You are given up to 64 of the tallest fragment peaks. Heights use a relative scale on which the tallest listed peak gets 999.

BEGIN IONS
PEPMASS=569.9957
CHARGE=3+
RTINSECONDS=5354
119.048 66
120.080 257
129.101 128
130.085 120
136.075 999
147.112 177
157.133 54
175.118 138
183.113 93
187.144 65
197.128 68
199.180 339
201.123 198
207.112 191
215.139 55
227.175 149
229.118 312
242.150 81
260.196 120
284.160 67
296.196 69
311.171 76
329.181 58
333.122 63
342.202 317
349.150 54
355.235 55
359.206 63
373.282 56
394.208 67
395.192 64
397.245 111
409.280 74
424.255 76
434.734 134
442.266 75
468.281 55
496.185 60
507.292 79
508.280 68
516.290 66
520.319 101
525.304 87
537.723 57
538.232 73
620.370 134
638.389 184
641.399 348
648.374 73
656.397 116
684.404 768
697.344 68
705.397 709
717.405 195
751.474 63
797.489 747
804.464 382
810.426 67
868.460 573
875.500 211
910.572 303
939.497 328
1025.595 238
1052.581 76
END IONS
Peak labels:
m/z 129.101: y1-H2O
m/z 130.085: y1-NH3
m/z 136.075: imm. Y
m/z 147.112: y1
m/z 183.113: int(SL-H2O)
m/z 187.144: y3++
m/z 197.128: int(LT-H2O)
m/z 199.180: a2
m/z 201.123: int(SL)
m/z 215.139: int(LT)
m/z 227.175: b2
m/z 242.150: int(LQ)
m/z 260.196: y2
m/z 311.171: int(LQS-H2O)
m/z 329.181: int(LQS)
m/z 333.122: int(GQM[Oxidation])
m/z 349.150: int(YGQ)
m/z 355.235: b3
m/z 373.282: y3
m/z 424.255: b4-H2O
m/z 434.734: y7++
m/z 442.266: b4
m/z 496.185: int(YGQM[Oxidation])
m/z 520.319: y4
m/z 638.389: b6-H2O
m/z 641.399: y6-CH4SO
m/z 648.374: y5
m/z 656.397: b6
m/z 705.397: y6
m/z 751.474: b7-H2O
m/z 804.464: y7-CH4SO
m/z 868.460: y7
m/z 875.500: y8-CH4SO
m/z 939.497: y8
m/z 1052.581: y9
Peptide: ILQSLTLAYGQM[Oxidation]ILK (secure)
Calculated monoisotopic mass: 1706.9641 Da
Matched intensity: 57%
Backbone bonds with an ion: 12 of 14
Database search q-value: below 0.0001
Taxon: Pisum sativum
Observed mass: 1706.965 Da
Probable co-eluting peptide: LDIIDPALLR, charge 2, m/z 569.85; its peaks: y1 175.118, b2 229.118, b3 342.202, y6 684.404, y7 797.489, y8 910.572, y9 1025.595

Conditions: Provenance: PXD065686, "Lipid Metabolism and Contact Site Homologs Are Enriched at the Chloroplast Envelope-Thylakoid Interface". The origin of the sample is Lathyrus oleraceus. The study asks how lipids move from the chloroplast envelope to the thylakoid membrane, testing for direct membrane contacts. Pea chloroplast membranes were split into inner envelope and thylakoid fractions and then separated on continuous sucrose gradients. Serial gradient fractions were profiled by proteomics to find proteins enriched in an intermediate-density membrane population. Experimental condition: material: chloroplast membrane fraction; extract: sucrose gradient membrane fraction, in-gel tryptic digest. Proteolytic enzyme: trypsin. The spectra were recorded on Orbitrap Eclipse.